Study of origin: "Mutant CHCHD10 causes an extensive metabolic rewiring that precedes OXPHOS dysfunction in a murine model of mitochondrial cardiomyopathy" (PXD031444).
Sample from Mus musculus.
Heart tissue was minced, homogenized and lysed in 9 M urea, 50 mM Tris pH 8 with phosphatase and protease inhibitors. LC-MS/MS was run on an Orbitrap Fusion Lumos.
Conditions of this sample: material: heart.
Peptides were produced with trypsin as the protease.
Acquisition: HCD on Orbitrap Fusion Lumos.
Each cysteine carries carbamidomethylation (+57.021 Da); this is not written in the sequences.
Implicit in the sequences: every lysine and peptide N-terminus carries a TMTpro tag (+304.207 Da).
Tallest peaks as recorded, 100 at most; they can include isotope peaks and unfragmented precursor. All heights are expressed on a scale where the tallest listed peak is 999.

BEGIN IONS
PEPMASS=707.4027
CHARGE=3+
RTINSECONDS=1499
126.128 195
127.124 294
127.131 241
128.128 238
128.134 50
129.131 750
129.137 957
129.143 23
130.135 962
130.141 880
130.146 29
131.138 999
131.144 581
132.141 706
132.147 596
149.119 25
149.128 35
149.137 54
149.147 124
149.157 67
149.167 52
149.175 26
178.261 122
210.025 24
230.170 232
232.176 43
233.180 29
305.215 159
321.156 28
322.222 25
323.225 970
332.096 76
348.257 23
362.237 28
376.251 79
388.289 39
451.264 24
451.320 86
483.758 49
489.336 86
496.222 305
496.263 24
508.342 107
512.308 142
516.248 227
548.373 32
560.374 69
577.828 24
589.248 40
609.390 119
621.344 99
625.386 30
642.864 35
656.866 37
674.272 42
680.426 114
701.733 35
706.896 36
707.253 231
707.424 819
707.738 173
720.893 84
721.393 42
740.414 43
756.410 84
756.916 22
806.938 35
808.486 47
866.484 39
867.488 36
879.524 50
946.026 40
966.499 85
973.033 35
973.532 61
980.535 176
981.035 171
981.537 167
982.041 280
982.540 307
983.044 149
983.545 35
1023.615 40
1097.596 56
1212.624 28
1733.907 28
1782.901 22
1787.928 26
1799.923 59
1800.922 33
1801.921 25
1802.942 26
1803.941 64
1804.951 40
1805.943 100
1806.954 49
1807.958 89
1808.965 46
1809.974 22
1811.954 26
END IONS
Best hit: GGGKDMSAQATGK
Probability: 0.99
PTMs: only the fixed ones
Elemental formula: C71[13C]21H157N19[15N]6O28S
Theoretical neutral mass: 2119.1877 Da
Mass error: -0.7 ppm
Bond coverage: 10 of 12
Source protein: Alanine--tRNA ligase, cytoplasmic (Aars1, Q8BGQ7)
Protein's organism: Mus musculus
Observed mass: 2119.186 Da
Peak labels: 451.320 y1, 508.342 y2, 609.390 y3, 680.426 y4, 808.486 y5, 879.524 y6, 1097.596 y8, 1212.624 y9, 362.237 b1, 1023.615 b5, 512.308 b5 2+, 577.828 b6 2+, 621.344 b7 2+, 656.866 b8 2+, 720.893 b9 2+, 756.410 b10 2+, 806.938 b11 2+, 701.733 p-NH3 3+, 305.215 cleaved tag, 126.128 tag reporter, 127.124 tag reporter, 127.131 tag reporter, 128.128 tag reporter, 128.134 tag reporter, 129.131 tag reporter, 129.137 tag reporter, 129.143 tag reporter, 130.135 tag reporter, 130.141 tag reporter, 130.146 tag reporter, 131.138 tag reporter, 131.144 tag reporter, 132.141 tag reporter, 132.147 tag reporter, 721.393 b9 2+ isotope, 756.916 b10 2+ isotope